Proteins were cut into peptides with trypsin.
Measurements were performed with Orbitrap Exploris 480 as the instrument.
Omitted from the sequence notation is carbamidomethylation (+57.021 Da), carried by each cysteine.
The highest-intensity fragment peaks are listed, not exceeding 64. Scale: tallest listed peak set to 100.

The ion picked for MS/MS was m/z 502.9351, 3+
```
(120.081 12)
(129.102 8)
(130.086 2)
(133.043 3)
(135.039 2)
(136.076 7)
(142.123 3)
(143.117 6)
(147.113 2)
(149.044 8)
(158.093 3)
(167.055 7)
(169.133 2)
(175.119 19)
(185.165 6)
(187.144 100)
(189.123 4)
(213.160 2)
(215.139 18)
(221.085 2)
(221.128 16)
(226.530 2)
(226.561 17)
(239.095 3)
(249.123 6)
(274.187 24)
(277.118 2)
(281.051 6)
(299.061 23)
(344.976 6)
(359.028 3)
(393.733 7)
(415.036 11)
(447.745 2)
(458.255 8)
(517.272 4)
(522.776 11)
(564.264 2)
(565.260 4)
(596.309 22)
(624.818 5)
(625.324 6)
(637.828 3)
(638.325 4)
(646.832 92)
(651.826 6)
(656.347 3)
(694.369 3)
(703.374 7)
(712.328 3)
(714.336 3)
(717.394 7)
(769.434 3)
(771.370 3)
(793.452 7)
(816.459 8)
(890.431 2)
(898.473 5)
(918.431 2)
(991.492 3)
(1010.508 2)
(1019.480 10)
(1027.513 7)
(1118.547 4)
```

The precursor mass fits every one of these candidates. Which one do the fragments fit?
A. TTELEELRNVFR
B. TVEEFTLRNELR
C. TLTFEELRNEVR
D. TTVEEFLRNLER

(C)

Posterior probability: 0.99
Matched peaks: imm. F = 120.081; y1-NH3 = 158.093; y1 = 175.119; a2 = 187.144; b2 = 215.139; internal TF-CO = 221.128; internal TF = 249.123; y2 = 274.187; internal FE = 277.118; y6^2 = 393.733; y7^2 = 458.255; y4 = 517.272; y8^2 = 522.776; y9^2 = 596.309; y10-H2O^2 = 637.828; y10-NH3^2 = 638.325; y10^2 = 646.832; y5-NH3 = 656.347; y11-H2O^2 = 694.369; y11^2 = 703.374; y6-NH3 = 769.434; y7-NH3 = 898.473; y8-NH3 = 1027.513